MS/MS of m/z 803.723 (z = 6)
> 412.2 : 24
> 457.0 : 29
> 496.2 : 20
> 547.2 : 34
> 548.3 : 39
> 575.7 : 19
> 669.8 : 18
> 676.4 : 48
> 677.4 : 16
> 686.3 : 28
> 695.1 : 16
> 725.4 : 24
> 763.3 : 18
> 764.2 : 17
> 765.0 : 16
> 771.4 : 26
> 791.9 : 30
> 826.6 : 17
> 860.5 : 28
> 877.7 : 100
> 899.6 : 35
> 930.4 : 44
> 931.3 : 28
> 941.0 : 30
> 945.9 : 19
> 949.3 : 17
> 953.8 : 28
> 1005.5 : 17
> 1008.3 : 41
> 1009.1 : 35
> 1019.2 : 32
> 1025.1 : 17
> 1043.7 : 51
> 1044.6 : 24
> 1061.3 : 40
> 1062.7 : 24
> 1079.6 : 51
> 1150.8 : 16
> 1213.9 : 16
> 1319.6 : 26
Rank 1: [TMT6plex]-NINDEDLTS[Phospho]PLK[TMT6plex]ELNGQS[Phospho]PVQLSVDEIVAAMNSEDQER as its M+1 isotope, probability 0.40; else [TMT6plex]-NINDEDLTS[Phospho]PLK[TMT6plex]ELN[Deamidated]GQS[Phospho]PVQLSVDEIVAAMNSEDQER, probability 0.15; else [TMT6plex]-NINDEDLTS[Phospho]PLK[TMT6plex]ELNGQSPVQLS[Phospho]VDEIVAAMNSEDQER as its M+1 isotope, probability 0.10; else [TMT6plex]-NINDEDLTSPLK[TMT6plex]ELNGQS[Phospho]PVQLS[Phospho]VDEIVAAMNSEDQER as its M+1 isotope, probability 0.10
Labelled peaks for the leading candidate:
* 547.2 = y4
* 676.4 = y5
* 763.3 = y6
* 1008.3 = y8
* 1079.6 = y9
* 575.7 = y10²⁺
* 953.8 = y17²⁺
* 686.3 = b4
* 930.4 = b6
* 1043.7 = b7
* 1061.3 = b14²⁺
* 677.4 = y5+i
* 931.3 = b6+i
* 1044.6 = b7+i

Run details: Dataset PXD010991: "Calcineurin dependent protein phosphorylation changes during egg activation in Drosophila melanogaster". Sample origin: Drosophila melanogaster. The sample: material: mature oocytes and activated unfertilized eggs (mixed in TMT set); extract: global proteome (high-pH reversed-phase fractions combined); mixed conditions: control and calcineurin-perturbed germline, oocyte and activated egg. The proteins had been digested by trypsin. Data acquired on Orbitrap Fusion. Expect fragment mass errors of up to 0.5 m/z.